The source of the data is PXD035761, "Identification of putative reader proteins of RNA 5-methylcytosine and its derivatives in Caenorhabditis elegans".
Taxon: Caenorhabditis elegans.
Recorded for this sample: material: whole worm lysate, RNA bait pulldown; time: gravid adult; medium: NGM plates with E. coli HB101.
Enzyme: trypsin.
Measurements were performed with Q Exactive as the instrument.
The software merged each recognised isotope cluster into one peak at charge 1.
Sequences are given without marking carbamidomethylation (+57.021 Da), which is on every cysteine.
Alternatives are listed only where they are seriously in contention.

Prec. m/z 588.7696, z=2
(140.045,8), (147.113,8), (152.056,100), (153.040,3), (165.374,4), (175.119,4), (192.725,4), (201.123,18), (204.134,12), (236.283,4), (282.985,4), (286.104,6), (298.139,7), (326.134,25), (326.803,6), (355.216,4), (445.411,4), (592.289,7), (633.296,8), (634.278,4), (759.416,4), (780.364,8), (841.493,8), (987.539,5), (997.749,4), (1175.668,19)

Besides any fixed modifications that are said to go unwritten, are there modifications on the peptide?
Yes, list cyclisation to pyroglutamate on the N-terminus.

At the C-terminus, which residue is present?
That is lysine (K).

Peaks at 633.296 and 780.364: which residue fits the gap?
Peak-to-peak difference 147.068; matches phenylalanine (F), residue mass 147.068.

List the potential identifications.
(-17.03)-QDVAFYDAHK 99%

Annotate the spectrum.
147.113 [y1] | 298.139 [a3] | 326.134 [b3] | 633.296 [y5] | 780.364 [y6]

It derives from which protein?
ABC-type antigen peptide transporter (haf-4, Q9TZD9), residues 266 to 275.

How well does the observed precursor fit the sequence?
Computed m/z 588.7696, giving -0.1 ppm error.

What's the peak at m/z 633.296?
Ion y5 is the peak at m/z 633.296: the last 5 residues (YDAHK), charge 1+.